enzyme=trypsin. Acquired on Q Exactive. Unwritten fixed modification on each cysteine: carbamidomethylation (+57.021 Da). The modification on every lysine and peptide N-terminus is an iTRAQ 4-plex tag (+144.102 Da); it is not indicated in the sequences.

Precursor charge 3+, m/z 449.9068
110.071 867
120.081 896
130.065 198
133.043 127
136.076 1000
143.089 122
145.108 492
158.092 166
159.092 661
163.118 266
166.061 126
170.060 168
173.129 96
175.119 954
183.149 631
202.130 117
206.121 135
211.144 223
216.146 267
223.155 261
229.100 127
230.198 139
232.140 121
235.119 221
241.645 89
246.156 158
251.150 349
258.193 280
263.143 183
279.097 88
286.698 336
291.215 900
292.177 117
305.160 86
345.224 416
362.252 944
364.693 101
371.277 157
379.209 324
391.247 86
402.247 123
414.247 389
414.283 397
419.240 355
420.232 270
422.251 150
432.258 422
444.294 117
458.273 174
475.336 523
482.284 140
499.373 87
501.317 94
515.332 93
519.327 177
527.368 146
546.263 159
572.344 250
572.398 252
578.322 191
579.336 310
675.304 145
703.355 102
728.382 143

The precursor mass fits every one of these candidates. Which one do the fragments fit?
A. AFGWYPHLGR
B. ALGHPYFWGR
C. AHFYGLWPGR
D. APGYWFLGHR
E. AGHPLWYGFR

Answer: A

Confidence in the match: high, 99%
Interpreted peaks:
mz,ion
175.119,y1
232.140,y2
345.224,y3
482.284,y4
241.645,y4 2+
579.336,y5
216.146,b1
420.232,b3
158.092,y1-NH3
110.071,immonium H
120.081,immonium F
136.076,immonium Y
159.092,immonium W
145.108,tag ion